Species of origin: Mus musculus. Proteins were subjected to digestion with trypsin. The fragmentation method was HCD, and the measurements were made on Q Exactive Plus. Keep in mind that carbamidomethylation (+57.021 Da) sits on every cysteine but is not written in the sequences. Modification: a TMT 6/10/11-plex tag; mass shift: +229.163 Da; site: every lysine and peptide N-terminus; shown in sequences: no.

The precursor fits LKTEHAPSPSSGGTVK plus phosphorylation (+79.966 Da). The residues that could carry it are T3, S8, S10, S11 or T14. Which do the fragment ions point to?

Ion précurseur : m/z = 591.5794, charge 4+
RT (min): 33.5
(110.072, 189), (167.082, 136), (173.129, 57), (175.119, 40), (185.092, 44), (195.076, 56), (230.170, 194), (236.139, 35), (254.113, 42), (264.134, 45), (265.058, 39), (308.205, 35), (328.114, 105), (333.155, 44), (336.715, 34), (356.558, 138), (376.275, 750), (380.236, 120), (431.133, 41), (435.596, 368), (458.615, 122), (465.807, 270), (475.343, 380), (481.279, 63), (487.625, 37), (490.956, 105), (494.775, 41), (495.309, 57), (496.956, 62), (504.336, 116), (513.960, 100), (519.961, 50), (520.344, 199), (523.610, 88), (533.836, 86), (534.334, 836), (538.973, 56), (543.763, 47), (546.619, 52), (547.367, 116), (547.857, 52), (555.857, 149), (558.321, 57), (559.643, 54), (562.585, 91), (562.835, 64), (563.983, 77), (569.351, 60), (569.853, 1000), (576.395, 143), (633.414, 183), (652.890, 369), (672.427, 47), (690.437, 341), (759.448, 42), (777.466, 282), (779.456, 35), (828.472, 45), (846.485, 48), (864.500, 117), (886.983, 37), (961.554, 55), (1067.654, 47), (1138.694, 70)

What is seen for y_8(2+) at 481.279, y_7 at 864.500 and y_8 at 961.554 fits S8 and does not fit S10. Agreement with y_8(2+) at 481.279, y_6 at 777.466 and y_7 at 864.500 is found for S8 but not for S11. Judged by b_4(2+) at 465.807, b_5(2+) at 534.334 and b_6(2+) at 569.853, the fit is to S8 and not to T3. Site assignment: S8 (LKTEHAPS[Phospho]PSSGGTVK).

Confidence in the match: 99%
Identified fragments: 110.072 (H immonium); 167.082 (int(PS-H2O)); 185.092 (int(PS)); 230.170 (cleaved tag); 265.058 (int(PS[Phospho])); 308.205 (y_4-H2O(2+)); 336.715 (y_5-H2O(2+)); 356.558 (b_5(3+)); 376.275 (y_1); 380.236 (b_6(3+)); 465.807 (b_4(2+)); 475.343 (y_2); 481.279 (y_8(2+)); 534.334 (b_5(2+)); 569.853 (b_6(2+)); 576.395 (y_3); 633.414 (y_4); 652.890 (b_8-H3PO4(2+)); 672.427 (y_5-H2O); 690.437 (y_5); 759.448 (y_6-H2O); 777.466 (y_6); 846.485 (y_7-H2O); 864.500 (y_7); 961.554 (y_8); 1067.654 (b_5); 1138.694 (b_6)